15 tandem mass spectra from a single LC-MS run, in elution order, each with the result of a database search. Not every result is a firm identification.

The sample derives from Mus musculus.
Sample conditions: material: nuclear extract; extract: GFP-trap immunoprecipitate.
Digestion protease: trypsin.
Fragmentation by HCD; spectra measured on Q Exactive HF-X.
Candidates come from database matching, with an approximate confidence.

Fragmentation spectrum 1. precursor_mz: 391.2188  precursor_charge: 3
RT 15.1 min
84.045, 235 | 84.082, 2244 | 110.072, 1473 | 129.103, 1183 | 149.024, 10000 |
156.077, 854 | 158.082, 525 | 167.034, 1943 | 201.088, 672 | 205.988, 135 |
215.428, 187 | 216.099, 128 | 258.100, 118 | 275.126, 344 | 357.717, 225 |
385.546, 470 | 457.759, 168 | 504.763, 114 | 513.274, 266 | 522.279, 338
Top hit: KEAEKRPADK
P(correct): 0.90
Peak assignments:
| m/z | ion |
|---|---|
| 84.045 | imm(E-H2O) |
| 84.082 | imm(K-NH3) |
| 129.103 | y1-H2O |
| 357.717 | y6++ |
| 385.546 | p-NH3+++ |
| 457.759 | y8++ |
| 504.763 | b9-NH3++ |
| 513.274 | b9++ |
| 522.279 | y9++ |

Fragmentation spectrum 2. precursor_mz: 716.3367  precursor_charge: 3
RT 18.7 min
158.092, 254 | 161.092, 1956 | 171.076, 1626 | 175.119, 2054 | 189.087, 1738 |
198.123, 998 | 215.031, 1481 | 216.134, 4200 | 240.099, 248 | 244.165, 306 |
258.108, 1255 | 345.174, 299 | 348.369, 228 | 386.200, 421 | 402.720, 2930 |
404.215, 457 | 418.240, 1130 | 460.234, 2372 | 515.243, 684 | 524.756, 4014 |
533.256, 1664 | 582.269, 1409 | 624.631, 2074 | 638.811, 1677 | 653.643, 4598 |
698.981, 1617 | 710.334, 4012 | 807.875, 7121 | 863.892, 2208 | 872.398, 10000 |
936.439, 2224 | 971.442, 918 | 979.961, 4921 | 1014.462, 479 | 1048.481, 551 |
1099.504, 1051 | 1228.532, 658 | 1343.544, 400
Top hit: STSKENSHLDEDRTEAATR
P(correct): 0.99
Peak assignments:
| m/z | ion |
|---|---|
| 158.092 | y1-NH3 |
| 161.092 | a2 |
| 171.076 | b2-H2O |
| 175.119 | y1 |
| 189.087 | b2 |
| 198.123 | internal SK-H2O |
| 216.134 | internal SK |
| 258.108 | b3-H2O |
| 345.174 | internal SKE |
| 386.200 | b4-H2O |
| 402.720 | y7++ |
| 404.215 | b4 |
| 418.240 | y4 |
| 460.234 | y8++ |
| 515.243 | b5-H2O |
| 524.756 | y9++ |
| 533.256 | b5 |
| 582.269 | y10++ |
| 624.631 | y16+++ |
| 638.811 | y11++ |
| 653.643 | y17+++ |
| 710.334 | p-H2O+++ |
| 807.875 | y14++ |
| 863.892 | y15-NH3++ |
| 872.398 | y15++ |
| 971.442 | y17-NH3++ |
| 979.961 | y17++ |
| 1099.504 | b10 |

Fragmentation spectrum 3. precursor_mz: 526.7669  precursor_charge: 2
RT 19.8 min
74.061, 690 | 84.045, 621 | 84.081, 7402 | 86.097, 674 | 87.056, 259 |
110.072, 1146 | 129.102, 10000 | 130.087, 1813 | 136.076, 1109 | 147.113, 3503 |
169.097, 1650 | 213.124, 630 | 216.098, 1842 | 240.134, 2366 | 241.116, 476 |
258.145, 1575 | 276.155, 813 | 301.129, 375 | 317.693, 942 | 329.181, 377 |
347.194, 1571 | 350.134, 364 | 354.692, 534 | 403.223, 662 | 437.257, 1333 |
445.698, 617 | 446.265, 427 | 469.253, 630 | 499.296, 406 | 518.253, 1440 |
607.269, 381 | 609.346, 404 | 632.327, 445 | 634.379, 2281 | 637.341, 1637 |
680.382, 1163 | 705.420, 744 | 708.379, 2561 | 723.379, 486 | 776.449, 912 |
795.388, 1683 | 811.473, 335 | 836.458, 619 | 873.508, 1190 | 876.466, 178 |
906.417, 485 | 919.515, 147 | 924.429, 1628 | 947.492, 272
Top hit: KEYDAVAEK
P(correct): 0.99
Peak assignments:
| m/z | ion |
|---|---|
| 84.045 | imm(E-H2O) |
| 84.081 | imm(K-NH3) |
| 129.102 | y1-H2O |
| 130.087 | y1-NH3 |
| 136.076 | imm(Y) |
| 147.113 | y1 |
| 240.134 | b2-H2O |
| 241.116 | b2-NH3 |
| 258.145 | b2 |
| 276.155 | y2 |
| 329.181 | y3-H2O |
| 347.194 | y3 |
| 350.134 | internal YDA |
| 446.265 | y4 |
| 499.296 | y5-H2O |
| 518.253 | p-NH3++ |
| 607.269 | b5 |
| 632.327 | y6 |
| 795.388 | y7 |
| 906.417 | b8 |
| 924.429 | y8 |
Looks chimeric with: RQPSPAAPAAPHRPK, 3+, precursor 527.63. Ions: b4 469.253, y5 634.379, b6 637.341, y6 705.420, b7 708.379, y7 776.449, y8 873.508, b9 876.466

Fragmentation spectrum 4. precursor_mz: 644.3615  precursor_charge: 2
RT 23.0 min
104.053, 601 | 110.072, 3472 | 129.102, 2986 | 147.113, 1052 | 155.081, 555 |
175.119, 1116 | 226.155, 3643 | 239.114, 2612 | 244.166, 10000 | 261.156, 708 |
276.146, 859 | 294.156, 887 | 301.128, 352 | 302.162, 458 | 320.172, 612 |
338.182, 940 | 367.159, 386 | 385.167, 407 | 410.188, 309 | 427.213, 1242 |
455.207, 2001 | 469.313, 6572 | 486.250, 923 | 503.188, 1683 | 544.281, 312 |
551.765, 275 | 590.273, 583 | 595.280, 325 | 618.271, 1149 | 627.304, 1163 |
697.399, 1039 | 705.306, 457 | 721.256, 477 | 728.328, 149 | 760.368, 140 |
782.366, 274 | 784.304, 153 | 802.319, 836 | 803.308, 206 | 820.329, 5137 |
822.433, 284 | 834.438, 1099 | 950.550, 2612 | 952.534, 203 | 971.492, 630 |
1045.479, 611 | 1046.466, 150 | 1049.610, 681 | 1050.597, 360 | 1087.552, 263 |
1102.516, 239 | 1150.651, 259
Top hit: HTVPGVPPAREK
P(correct): 0.90
Peak assignments:
| m/z | ion |
|---|---|
| 110.072 | imm(H) |
| 129.102 | y1-H2O |
| 147.113 | y1 |
| 239.114 | b2 |
| 320.172 | b3-H2O |
| 338.182 | b3 |
| 697.399 | y6 |
| 950.550 | y9 |
| 1049.610 | y10 |
| 1150.651 | y11 |
Looks chimeric with: VSMHYSDPKPK, 2+, precursor 644.82. Ions: y2 244.166, b4 455.207, y4 469.313, b5 618.271, b6 705.306, b7 820.329, y7 834.438, y8 971.492, b9 1045.479

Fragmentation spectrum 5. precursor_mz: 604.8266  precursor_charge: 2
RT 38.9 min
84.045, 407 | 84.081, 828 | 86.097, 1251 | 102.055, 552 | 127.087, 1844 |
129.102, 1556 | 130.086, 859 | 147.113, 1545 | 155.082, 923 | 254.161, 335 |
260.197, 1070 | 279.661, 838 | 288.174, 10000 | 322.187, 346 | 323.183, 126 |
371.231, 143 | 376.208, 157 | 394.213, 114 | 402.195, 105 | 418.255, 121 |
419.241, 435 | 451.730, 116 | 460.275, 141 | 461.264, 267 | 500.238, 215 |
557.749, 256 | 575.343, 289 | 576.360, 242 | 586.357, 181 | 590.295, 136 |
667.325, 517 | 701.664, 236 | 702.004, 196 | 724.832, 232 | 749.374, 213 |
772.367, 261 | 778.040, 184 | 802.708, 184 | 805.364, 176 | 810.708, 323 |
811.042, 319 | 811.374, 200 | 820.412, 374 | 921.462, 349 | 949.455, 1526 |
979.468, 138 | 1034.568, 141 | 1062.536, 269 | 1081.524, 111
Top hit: MNRFTVAELK
P(correct): 0.99
Peak assignments:
| m/z | ion |
|---|---|
| 84.045 | imm(E-H2O) |
| 84.081 | imm(K-NH3) |
| 86.097 | imm(L/I) |
| 102.055 | imm(E) |
| 129.102 | y1-H2O |
| 130.086 | y1-NH3 |
| 147.113 | y1 |
| 260.197 | y2 |
| 322.187 | y6-NH3++ |
| 371.231 | y3-H2O |
| 402.195 | b3 |
| 460.275 | y4 |
| 749.374 | b6 |
| 820.412 | b7 |
| 921.462 | a8 |
| 949.455 | b8 |
| 1062.536 | b9 |

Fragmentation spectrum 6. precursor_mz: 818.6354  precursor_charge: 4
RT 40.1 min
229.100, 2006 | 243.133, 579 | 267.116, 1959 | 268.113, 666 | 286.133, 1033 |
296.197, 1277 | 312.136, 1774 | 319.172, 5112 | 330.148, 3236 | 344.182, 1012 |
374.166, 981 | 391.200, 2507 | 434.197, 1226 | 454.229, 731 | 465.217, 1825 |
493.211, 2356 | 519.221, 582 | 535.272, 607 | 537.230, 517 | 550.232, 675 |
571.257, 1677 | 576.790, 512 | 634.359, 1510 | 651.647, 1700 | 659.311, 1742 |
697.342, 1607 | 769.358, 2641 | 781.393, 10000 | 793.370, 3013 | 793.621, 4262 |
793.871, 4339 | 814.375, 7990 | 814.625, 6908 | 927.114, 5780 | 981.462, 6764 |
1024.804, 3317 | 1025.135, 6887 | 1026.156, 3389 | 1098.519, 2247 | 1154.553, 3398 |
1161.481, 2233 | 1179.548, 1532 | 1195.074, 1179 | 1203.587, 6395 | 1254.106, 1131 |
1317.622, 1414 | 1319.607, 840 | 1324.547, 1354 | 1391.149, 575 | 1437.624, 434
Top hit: TPMYGSQTPLQDGSRTPHYGSQTPLHDGSR
P(correct): 0.90
Peak assignments:
| m/z | ion |
|---|---|
| 229.100 | internal PM |
| 286.133 | y5++ |
| 312.136 | b3-H2O |
| 319.172 | y3 |
| 330.148 | b3 |
| 374.166 | internal GSQT |
| 391.200 | y7++ |
| 434.197 | y4 |
| 454.229 | internal PLQD |
| 465.217 | a4 |
| 493.211 | b4 |
| 550.232 | b5 |
| 571.257 | y5 |
| 651.647 | y18+++ |
| 659.311 | y12++ |
| 781.393 | y7 |
| 793.370 | y29++++ |
| 793.621 | y29++++ M+1 |
| 793.871 | y29++++ M+2 |
| 814.375 | p-NH3++++ |
| 814.625 | p-NH3++++ M+1 |
| 927.114 | y26+++ |
| 981.462 | y27+++ |
| 1025.135 | y28+++ |
| 1098.519 | y20++ |
| 1154.553 | y11 |
| 1195.074 | y22-NH3++ |
| 1203.587 | y22++ |
| 1254.106 | y23++ |
| 1317.622 | y12 |
| 1319.607 | b12 |

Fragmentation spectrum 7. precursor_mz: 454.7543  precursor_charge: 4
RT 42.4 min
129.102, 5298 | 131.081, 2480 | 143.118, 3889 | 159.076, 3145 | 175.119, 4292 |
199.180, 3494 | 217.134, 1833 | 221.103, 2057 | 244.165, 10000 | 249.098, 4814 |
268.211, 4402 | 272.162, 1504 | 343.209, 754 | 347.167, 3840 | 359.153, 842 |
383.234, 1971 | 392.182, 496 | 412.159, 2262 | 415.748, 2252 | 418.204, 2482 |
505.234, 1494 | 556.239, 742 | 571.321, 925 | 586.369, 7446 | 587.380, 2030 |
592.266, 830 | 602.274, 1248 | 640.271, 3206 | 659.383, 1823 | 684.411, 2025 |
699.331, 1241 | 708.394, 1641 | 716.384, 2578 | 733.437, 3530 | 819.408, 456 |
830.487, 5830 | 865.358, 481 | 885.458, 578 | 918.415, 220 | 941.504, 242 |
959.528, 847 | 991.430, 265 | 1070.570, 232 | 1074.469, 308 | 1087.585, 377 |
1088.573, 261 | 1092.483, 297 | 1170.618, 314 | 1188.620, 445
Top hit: TGLIDKTQEPFSVRPK
P(correct): 0.99
Peak assignments:
| m/z | ion |
|---|---|
| 129.102 | y1-H2O |
| 131.081 | a2 |
| 159.076 | b2 |
| 244.165 | y2 |
| 272.162 | b3 |
| 343.209 | internal SVR |
| 359.153 | internal TQE |
| 383.234 | y3-NH3 |
| 415.748 | y7++ |
| 586.369 | y5 |
| 716.384 | y12++ |
| 733.437 | y6 |
| 830.487 | y7 |
| 959.528 | y8 |
| 1070.570 | y9-NH3 |
| 1087.585 | y9 |
| 1170.618 | y10-H2O |
| 1188.620 | y10 |

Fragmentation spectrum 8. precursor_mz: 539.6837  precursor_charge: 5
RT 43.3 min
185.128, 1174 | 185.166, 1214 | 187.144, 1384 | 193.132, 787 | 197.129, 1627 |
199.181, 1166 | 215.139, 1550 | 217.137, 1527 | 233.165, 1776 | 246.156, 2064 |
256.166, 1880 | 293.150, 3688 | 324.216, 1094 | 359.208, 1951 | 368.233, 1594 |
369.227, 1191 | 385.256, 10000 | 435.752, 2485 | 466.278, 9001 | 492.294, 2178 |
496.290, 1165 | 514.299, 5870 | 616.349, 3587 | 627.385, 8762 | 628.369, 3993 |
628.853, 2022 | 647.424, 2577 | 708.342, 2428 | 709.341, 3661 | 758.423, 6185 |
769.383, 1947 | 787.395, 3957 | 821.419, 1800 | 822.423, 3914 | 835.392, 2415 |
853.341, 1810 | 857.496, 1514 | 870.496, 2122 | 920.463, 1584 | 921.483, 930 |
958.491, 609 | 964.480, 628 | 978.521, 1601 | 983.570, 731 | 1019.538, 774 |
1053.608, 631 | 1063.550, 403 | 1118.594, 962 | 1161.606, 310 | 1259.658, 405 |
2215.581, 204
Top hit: GSSGSSSKPAGADSTHKVPVVMLEPIR
P(correct): 0.60
Peak assignments:
| m/z | ion |
|---|---|
| 193.132 | y3++ |
| 368.233 | y3-NH3 |
| 385.256 | y3 |
| 466.278 | internal THKV |
| 496.290 | y4-H2O |
| 514.299 | y4 |
| 627.385 | y5 |
| 758.423 | y6 |
| 857.496 | y7 |
| 1053.608 | y9 |

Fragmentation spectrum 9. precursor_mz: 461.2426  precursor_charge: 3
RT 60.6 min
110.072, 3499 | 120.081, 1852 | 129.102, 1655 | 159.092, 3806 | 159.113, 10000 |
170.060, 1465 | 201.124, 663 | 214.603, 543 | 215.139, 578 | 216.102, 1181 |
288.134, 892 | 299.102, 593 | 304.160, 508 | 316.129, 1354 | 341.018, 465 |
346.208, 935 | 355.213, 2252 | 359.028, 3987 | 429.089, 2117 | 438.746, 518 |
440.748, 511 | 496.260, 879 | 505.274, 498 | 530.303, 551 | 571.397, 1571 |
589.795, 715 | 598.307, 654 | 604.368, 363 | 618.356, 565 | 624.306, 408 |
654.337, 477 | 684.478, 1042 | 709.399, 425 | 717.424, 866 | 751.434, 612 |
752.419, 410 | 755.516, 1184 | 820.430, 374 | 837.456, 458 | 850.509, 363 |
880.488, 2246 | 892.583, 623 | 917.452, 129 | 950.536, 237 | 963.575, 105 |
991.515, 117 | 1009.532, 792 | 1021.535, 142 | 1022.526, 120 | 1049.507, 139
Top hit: SVWEYVDRLSK
P(correct): 0.99
Peak assignments:
| m/z | ion |
|---|---|
| 129.102 | y1-H2O |
| 159.092 | imm(W) |
| 159.113 | a2 |
| 440.748 | y7++ |
| 496.260 | y8-H2O++ |
| 505.274 | y8++ |
| 589.795 | y9-NH3++ |
| 598.307 | y9++ |
| 618.356 | y5 |
| 717.424 | y6 |
| 880.488 | y7 |
| 991.515 | y8-H2O |
| 1009.532 | y8 |

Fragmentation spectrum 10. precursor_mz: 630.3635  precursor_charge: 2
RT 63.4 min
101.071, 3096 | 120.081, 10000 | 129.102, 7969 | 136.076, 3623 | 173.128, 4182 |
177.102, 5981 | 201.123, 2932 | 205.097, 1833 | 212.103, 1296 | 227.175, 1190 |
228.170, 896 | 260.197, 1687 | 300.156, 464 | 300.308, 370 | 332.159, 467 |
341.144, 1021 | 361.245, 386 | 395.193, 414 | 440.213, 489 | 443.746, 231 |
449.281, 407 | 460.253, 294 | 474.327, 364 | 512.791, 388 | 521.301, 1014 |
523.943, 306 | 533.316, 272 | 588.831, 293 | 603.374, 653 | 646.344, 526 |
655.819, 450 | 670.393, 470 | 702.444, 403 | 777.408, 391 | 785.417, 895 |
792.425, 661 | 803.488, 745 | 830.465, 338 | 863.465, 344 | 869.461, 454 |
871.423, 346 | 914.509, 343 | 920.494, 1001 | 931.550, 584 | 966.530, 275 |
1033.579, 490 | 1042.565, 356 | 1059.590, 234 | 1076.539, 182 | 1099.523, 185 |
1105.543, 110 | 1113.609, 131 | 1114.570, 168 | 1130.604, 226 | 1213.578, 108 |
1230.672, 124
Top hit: SLQQTVELLTK
P(correct): 0.95
Peak assignments:
| m/z | ion |
|---|---|
| 101.071 | imm(Q) |
| 129.102 | y1-H2O |
| 173.128 | a2 |
| 201.123 | b2 |
| 361.245 | y3 |
| 440.213 | b4-NH3 |
| 474.327 | y4 |
| 521.301 | y9-H2O++ |
| 603.374 | y5 |
| 702.444 | y6 |
| 803.488 | y7 |
| 914.509 | y8-NH3 |
| 931.550 | y8 |
| 1042.565 | y9-NH3 |
| 1059.590 | y9 |
| 1113.609 | b10 |

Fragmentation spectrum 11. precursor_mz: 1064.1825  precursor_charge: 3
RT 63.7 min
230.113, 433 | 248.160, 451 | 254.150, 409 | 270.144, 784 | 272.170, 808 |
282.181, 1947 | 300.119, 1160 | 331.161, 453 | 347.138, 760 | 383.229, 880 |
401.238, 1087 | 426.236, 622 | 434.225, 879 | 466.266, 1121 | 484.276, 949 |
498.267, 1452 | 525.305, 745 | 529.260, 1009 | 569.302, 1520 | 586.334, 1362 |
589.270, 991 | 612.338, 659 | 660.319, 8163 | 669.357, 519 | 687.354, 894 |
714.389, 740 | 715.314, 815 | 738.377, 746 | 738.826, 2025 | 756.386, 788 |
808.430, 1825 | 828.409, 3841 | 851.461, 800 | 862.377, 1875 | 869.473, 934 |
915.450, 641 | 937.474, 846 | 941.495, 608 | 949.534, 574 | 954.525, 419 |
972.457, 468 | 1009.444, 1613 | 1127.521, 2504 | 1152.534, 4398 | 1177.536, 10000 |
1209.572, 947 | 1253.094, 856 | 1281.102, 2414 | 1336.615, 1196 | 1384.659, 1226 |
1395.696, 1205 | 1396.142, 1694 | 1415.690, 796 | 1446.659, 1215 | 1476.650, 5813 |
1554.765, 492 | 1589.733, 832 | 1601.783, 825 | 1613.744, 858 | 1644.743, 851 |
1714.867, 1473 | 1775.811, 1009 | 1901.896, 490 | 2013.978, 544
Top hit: LSVTTQGSLPDTSKGELPSDPAFSDPESEAK
P(correct): 0.90
Peak assignments:
| m/z | ion |
|---|---|
| 230.113 | internal TQ |
| 282.181 | b3-H2O |
| 300.119 | internal PSD |
| 331.161 | internal TTQ |
| 383.229 | b4-H2O |
| 401.238 | b4 |
| 434.225 | y4 |
| 484.276 | b5-H2O |
| 529.260 | internal PDTSK |
| 589.270 | y11++ |
| 612.338 | b6-H2O |
| 660.319 | y6 |
| 669.357 | b7-H2O |
| 687.354 | b7 |
| 738.826 | y14++ |
| 756.386 | b8-H2O |
| 862.377 | y8 |
| 869.473 | b9-H2O |
| 1009.444 | y9 |
| 1152.534 | y22++ |
| 1177.536 | y11 |
| 1281.102 | y25++ |
| 1336.615 | y26-NH3++ |
| 1476.650 | y14 |
| 1589.733 | y15 |
| 1601.783 | b16 |
| 1714.867 | b17 |
| 1775.811 | y17 |
| 2013.978 | b20 |

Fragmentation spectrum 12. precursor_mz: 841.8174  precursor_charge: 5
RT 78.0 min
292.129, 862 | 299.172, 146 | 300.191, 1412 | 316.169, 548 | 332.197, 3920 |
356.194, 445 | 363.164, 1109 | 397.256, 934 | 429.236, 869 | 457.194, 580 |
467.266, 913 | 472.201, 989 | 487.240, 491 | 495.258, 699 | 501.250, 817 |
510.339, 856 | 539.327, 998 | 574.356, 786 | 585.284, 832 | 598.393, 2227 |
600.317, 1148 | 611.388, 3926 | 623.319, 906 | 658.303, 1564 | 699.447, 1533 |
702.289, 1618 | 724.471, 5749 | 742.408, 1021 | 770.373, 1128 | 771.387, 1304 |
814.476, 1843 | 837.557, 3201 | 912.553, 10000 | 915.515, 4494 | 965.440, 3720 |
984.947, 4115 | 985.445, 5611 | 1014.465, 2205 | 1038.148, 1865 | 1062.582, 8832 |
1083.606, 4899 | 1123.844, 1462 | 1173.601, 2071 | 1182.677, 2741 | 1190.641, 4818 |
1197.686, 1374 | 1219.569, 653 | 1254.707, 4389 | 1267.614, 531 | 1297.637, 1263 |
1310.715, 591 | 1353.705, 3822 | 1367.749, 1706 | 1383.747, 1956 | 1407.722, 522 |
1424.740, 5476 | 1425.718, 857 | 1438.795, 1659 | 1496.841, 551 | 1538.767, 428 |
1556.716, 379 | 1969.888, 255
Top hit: TSDNFHPVFQHLDSTQNPENKPTEEFAQEIITLIHK
P(correct): 0.60
Peak assignments:
| m/z | ion |
|---|---|
| 397.256 | y3 |
| 510.339 | y4 |
| 611.388 | y5 |
| 702.289 | b6 |
| 724.471 | y6 |
| 837.557 | y7 |
| 984.947 | b17++ |
| 985.445 | b17++ M+1 |

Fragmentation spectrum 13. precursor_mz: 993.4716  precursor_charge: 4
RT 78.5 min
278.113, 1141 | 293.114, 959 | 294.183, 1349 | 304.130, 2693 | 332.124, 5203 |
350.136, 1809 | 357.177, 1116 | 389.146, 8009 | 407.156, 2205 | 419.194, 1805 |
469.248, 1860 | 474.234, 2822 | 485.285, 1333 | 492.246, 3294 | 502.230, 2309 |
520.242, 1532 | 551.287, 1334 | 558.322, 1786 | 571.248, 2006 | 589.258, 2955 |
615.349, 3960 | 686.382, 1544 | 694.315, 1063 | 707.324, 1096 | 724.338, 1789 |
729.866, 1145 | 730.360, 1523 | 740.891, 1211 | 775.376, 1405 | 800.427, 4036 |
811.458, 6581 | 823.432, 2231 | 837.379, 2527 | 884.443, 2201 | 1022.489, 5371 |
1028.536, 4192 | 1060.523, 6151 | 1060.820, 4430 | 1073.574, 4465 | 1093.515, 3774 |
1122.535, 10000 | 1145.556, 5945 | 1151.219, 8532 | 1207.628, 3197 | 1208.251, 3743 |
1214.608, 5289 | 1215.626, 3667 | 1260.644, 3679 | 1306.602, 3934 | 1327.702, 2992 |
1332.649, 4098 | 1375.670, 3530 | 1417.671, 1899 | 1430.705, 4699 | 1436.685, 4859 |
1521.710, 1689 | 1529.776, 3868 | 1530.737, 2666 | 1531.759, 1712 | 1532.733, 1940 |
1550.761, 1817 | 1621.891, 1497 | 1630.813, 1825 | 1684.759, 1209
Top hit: EGYGLSWNSNLSGHLLSASDDHTVCLWDINAGPKEGK
P(correct): 0.90
Peak assignments:
| m/z | ion |
|---|---|
| 278.113 | internal GYG |
| 304.130 | internal TVC |
| 332.124 | b3-H2O |
| 350.136 | b3 |
| 389.146 | b4-H2O |
| 407.156 | b4 |
| 492.246 | a5 |
| 502.230 | b5-H2O |
| 520.242 | b5 |
| 558.322 | y5 |
| 589.258 | b6-H2O |
| 615.349 | y6 |
| 686.382 | y7 |
| 800.427 | y8 |
| 884.443 | y16++ |
| 1028.536 | y10 |
| 1093.515 | b21-H2O++ |
| 1151.219 | y32+++ |
| 1214.608 | y11 |
| 1327.702 | y12 |
| 1375.670 | y26++ |
| 1430.705 | y13 |
| 1529.776 | y14 |
| 1532.733 | y29++ |
| 1630.813 | y15 |

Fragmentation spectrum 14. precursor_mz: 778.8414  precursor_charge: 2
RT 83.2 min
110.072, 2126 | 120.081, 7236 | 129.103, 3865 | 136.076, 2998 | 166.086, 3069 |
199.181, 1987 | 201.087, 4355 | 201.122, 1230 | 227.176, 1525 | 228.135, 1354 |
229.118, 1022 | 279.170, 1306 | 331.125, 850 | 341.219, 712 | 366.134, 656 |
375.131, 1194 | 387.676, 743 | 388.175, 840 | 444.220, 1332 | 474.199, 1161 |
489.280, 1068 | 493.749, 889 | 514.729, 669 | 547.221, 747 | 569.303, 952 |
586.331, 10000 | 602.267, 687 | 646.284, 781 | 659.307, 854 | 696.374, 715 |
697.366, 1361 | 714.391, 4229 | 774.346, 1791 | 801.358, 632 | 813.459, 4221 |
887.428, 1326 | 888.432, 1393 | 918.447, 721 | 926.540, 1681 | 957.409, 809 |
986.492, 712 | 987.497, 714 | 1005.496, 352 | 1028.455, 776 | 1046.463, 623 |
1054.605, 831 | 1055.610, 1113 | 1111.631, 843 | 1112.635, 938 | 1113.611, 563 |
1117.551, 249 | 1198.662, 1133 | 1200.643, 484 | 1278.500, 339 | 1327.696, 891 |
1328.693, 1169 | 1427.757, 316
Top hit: ILENSEDSSAECLF
P(correct): 0.90
Peak assignments:
| m/z | ion |
|---|---|
| 120.081 | imm(F) |
| 166.086 | y1 |
| 199.181 | a2 |
| 227.176 | b2 |
| 279.170 | y2 |
| 331.125 | internal ENS |
| 801.358 | b7 |
| 957.409 | b9-H2O |
| 1028.455 | b10-H2O |
| 1046.463 | b10 |

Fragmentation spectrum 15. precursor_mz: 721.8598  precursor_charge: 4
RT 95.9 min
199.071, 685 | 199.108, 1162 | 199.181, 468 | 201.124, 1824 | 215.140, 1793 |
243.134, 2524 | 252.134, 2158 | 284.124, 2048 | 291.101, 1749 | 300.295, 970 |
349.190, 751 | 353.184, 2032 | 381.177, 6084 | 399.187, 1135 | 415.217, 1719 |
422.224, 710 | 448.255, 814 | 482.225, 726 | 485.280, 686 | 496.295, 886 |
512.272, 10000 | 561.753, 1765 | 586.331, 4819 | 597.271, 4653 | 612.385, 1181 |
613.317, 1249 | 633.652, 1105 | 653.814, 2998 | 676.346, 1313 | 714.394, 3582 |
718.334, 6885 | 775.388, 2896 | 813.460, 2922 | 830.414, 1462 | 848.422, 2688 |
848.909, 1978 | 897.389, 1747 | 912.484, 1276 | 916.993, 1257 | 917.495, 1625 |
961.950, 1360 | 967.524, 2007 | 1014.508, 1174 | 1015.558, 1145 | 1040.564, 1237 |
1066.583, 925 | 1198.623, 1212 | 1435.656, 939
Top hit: ESHAHFSTPQALELFLNYSVTPPGEI
P(correct): 0.90
Peak assignments:
| m/z | ion |
|---|---|
| 199.071 | b2-H2O |
| 243.134 | y2-H2O |
| 252.134 | internal PPG |
| 284.124 | internal PGE |
| 353.184 | internal TPPG |
| 381.177 | internal PPGE |
| 415.217 | y4 |
| 512.272 | y5 |
| 561.753 | b10++ |
| 597.271 | b11++ |
| 613.317 | y6 |
| 653.814 | b12++ |
| 718.334 | b13++ |
| 848.422 | b15++ |
| 897.389 | b8 |
| 1435.656 | b13 |